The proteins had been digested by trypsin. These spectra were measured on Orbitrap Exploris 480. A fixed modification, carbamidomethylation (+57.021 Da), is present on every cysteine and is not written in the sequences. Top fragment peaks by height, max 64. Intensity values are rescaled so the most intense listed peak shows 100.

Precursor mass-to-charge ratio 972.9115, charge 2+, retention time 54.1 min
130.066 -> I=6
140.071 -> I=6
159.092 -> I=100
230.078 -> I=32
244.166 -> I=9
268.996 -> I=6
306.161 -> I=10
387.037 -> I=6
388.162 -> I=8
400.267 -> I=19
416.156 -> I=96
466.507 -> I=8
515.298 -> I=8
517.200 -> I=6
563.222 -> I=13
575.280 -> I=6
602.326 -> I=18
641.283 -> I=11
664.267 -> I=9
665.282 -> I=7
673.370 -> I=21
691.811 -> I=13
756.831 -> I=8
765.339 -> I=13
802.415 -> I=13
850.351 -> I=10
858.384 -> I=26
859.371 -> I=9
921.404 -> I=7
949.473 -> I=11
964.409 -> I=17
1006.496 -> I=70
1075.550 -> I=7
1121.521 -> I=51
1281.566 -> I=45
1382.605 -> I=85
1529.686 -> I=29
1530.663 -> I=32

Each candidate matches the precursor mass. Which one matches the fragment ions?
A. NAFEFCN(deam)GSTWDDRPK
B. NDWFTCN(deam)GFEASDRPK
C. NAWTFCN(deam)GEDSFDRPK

B; NDWFTCN(deam)GFEASDRPK. Series b and y, matched ions: 3 for A, 20 for B and 3 for C.

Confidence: 99%
Explained peaks: y2 = 244.166, y3 = 400.267, y4 = 515.298, y5 = 602.326, y6 = 673.370, y7 = 802.415, y8 = 949.473, y9 = 1006.496, y10 = 1121.521, y11 = 1281.566, y11++ = 641.283, y12 = 1382.605, y12++ = 691.811, y13 = 1529.686, y13++ = 765.339, y14++ = 858.384, b2 = 230.078, b3 = 416.156, b4 = 563.222, b5 = 664.267, y13-NH3++ = 756.831, a3 = 388.162, precursor-NH3++ = 964.409, immonium W = 159.092